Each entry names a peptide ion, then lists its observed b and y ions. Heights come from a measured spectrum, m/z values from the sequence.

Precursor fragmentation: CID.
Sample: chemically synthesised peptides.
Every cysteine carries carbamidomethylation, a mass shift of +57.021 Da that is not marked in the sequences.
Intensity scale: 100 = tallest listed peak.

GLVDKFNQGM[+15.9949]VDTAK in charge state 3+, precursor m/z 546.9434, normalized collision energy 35
685.324=100 y12++
490.229=40 y9++
737.350=23 y7+
533.293=12 y5+
171.113=11 b2+
433.208=9 y8++
680.328=9 y6+
270.181=8 b3+
434.225=8 y4+
451.740=6 b8++
774.414=6 b7+
369.179=5 y7++
480.251=5 b9++
627.811=5 y11++
563.763=4 y10++
660.372=4 b6+
660.816=4 b12++
513.303=3 b5+
319.198=3 y3+
603.303=3 b11++
340.668=3 y6++
385.208=2 b4+
902.473=2 b8+
711.340=2 b13++
865.408=2 y8+
553.769=1 b10++
746.859=1 b14++
387.711=1 b7++
959.495=1 b9+
218.150=1 y2+
979.451=1 y9+
791.401=1 y14++
1126.520=1 y10+
267.150=1 y5++
257.155=1 b5++
1106.530=1 b10+
1205.598=1 b11+

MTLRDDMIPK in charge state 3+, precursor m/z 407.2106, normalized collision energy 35
544.792=100 y9++
494.268=45 y8++
233.095=7 b2+
244.166=6 y2+
147.113=4 y1+
488.290=3 y4+
488.733=3 b8++
437.726=2 y7++
366.671=2 b6++
603.317=2 y5+
537.260=2 b9++
502.281=1 b4+
863.375=1 b7+
432.191=1 b7++
309.157=1 b5++
359.676=1 y6++
617.308=1 b5+
346.180=1 b3+
718.344=1 y6+
976.459=1 b8+
732.334=1 b6+
179.128=1 y3++

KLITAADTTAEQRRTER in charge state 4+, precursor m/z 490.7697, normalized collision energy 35
611.326=100 y16+++
573.631=98 y15+++
573.802=98 y9++
535.936=35 y14+++
416.553=25 y10+++
803.401=23 y14++
752.877=9 y13++
502.254=7 y13+++
282.495=7 y6+++
717.358=5 y12++
717.411=5 y5+
624.326=5 y10++
478.575=4 y12+++
454.896=3 y11+++
713.419=3 b7+
423.239=2 y6++
175.119=2 y1+
595.987=2 b16+++
681.840=2 y11++
458.261=1 b9++
405.209=1 y3+
355.270=1 b3+
598.392=1 b6+
859.943=1 y15++
242.186=1 b2+
523.279=1 y8++
456.318=1 b4+
527.355=1 b5+
359.209=1 y5++
558.301=1 b11++
622.330=1 b12++
519.290=1 b14+++
349.188=1 y8+++
304.162=1 y2+
382.871=1 y9+++
552.972=1 b15+++
561.310=1 y4+
1115.594=1 b11+
700.381=1 b13++
814.467=1 b8+
357.213=1 b7++
264.181=1 b5++
239.809=1 y5+++
778.431=1 b14++
845.470=1 y6+
187.775=1 y4+++
203.108=1 y3++
1045.550=1 y8+
493.779=1 b10++

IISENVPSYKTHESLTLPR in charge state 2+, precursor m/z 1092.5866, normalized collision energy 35
1528.812=100 y13+
1053.569=22 y9+
979.503=22 y17++
764.910=19 y13++
952.521=16 y8+
686.420=14 y6+
1181.664=13 y10+
815.462=9 y7+
656.361=9 b6+
871.465=8 y15++
1498.754=6 b13+
1344.727=4 y11+
814.444=4 y14++
1913.001=4 b17+
1431.759=4 y12+
1036.045=4 y18++
935.987=3 y16++
1232.652=3 b11+
1627.880=3 y14+
385.256=3 y3+
486.303=3 y4+
599.388=2 y5+
1369.711=2 b12+
1003.509=2 b9+
557.293=2 b5+
527.288=2 y9++
1741.923=1 y15+
1698.870=1 b15+
1799.917=1 b16+
716.383=1 y12++
1585.786=1 b14+
1131.604=1 b10+
840.446=1 b8+
753.414=1 b7+
1957.998=1 y17+
443.250=1 b4+
672.867=1 y11++
1005.531=1 b18++
591.336=1 y10++
566.306=1 b10++
685.359=1 b12++
749.880=1 b13++
314.207=1 b3+
900.462=1 b16++
793.396=1 b14++
616.830=1 b11++
1870.966=1 y16+